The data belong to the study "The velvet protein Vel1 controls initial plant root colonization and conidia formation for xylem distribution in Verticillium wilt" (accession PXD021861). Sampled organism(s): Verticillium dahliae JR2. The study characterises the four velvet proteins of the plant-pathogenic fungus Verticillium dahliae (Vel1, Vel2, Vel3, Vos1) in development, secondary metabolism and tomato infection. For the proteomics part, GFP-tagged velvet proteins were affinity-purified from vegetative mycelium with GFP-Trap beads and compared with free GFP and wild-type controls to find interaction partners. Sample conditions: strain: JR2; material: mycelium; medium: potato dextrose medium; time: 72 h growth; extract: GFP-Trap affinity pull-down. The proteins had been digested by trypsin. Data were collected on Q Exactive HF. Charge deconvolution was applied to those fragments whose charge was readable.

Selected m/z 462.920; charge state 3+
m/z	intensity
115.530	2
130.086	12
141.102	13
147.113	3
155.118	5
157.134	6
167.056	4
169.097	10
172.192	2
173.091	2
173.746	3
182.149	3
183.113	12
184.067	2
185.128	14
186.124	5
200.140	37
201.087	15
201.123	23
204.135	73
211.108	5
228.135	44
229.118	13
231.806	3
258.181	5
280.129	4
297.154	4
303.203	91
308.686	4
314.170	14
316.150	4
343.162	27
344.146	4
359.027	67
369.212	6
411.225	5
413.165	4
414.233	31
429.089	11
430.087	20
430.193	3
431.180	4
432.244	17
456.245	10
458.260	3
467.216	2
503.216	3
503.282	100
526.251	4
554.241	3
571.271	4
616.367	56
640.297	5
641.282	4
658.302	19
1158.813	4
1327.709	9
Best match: NLDLDSIIAEVK(cam), 70%
Precursor neutral mass: 1385.738 Da
Marked peaks:
157.134 IA-CO internal
173.091 AE-CO internal
183.113 SI-H2O internal
185.128 IA internal
186.124 y(1)-H2O+
200.140 a(2)+
201.087 AE internal
201.123 SI internal
204.135 y(1)+
211.108 b(2)-NH3+
228.135 b(2)+
229.118 LD internal
303.203 y(2)+
308.686 y(5)++
314.170 IAE internal
316.150 LDS internal
343.162 b(3)+
344.146 DLD internal
414.233 y(3)-H2O+
431.180 DLDS internal
432.244 y(3)+
456.245 b(4)+
503.282 y(4)+
554.241 b(5)-NH3+
571.271 b(5)+
616.367 y(5)+
640.297 b(6)-H2O+
641.282 b(6)-NH3+
658.302 b(6)+